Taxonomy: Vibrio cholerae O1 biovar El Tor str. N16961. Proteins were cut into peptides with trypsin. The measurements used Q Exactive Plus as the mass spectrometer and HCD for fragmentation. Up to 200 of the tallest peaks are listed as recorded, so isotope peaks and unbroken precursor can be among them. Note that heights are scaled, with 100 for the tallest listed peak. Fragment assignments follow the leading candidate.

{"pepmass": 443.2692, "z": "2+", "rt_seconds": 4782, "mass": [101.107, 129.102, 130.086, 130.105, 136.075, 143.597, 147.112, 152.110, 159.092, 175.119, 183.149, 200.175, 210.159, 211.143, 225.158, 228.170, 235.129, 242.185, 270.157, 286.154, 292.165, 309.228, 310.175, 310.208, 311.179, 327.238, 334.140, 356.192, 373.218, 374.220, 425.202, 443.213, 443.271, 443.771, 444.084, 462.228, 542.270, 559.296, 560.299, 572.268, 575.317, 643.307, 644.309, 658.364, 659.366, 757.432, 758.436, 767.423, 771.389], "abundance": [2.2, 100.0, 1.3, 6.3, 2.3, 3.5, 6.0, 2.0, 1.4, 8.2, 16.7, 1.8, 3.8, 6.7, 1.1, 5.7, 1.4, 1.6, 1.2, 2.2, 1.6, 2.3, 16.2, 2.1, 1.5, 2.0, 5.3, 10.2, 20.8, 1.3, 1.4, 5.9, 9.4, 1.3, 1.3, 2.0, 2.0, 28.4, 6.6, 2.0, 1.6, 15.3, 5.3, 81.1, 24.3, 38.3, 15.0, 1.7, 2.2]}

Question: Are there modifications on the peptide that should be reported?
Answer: No modifications to list.

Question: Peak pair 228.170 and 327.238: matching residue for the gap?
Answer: They sit 99.068 apart, and that matches valine (V) (residue mass 99.068).

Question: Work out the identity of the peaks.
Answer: 101.107: a1; 159.092: imm W; 175.119: y1; 200.175: a2; 210.159: b2-H2O; 211.143: b2-NH3; 228.170: b2; 286.154: internal-VW; 309.228: b3-H2O; 310.208: b3-NH3; 327.238: b3; 356.192: y3-NH3; 373.218: y3; 374.220: y3 isotope; 542.270: y4-NH3; 559.296: y4; 560.299: y4 isotope; 658.364: y5; 659.366: y5 isotope; 757.432: y6; 758.436: y6 isotope

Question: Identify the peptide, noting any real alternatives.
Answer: KVVWPTR
Estimated probability: 0.99

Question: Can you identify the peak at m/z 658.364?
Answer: The annotation at m/z 658.364 is y5, which stands for the last 5 residues (VWPTR), charge 1+.

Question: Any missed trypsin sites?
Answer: n = 1; after K1.

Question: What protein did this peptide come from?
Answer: Protein translocase subunit SecE (secE, Q9KV36), residues 82 to 88.